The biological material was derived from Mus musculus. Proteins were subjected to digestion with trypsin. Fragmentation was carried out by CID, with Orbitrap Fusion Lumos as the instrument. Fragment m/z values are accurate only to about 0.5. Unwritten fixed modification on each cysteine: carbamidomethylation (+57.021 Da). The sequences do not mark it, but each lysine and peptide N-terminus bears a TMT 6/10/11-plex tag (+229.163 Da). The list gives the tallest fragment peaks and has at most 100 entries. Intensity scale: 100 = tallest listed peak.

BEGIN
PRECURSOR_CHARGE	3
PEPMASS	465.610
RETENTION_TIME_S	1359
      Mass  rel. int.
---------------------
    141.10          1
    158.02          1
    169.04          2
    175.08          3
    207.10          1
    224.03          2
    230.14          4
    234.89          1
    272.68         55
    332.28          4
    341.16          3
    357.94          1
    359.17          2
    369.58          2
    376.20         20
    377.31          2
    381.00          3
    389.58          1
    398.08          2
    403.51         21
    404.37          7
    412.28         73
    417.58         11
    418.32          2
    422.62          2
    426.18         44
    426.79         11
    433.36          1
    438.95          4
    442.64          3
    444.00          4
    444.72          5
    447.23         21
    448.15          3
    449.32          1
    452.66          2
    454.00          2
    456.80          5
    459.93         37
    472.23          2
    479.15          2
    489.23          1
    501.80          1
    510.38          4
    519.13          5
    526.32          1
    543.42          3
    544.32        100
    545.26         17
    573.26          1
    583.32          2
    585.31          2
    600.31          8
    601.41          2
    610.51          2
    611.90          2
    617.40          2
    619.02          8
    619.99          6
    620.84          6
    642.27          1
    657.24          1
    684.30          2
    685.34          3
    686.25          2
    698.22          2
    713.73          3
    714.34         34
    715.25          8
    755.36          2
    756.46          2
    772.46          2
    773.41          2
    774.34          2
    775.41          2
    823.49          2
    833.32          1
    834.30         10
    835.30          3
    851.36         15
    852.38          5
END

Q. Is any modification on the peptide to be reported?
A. No modification to report.

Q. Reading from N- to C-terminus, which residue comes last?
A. K, lysine.

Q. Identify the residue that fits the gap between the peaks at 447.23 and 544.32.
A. That is a gap of 97.09, so it matches proline (P) (residue mass 97.05).

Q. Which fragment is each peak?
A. 376.20 -> y1, 447.23 -> y2, 544.32 -> y3, 272.68 -> y3^2, 341.16 -> y4^2, 472.23 -> b2, 600.31 -> b3, 714.34 -> b4, 851.36 -> b5, 426.18 -> b5^2, 417.58 -> b5-H2O^2 or b5-NH3^2, 459.93 -> precursor-H2O^3, 377.31 -> y1 isotope, 448.15 -> y2 isotope, 545.26 -> y3 isotope, 601.41 -> b3 isotope, 715.25 -> b4 isotope, 852.38 -> b5 isotope

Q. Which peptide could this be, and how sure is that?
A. ELQNHPAK
Conf.: 99%

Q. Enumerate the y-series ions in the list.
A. y1, y2, y3 and y4.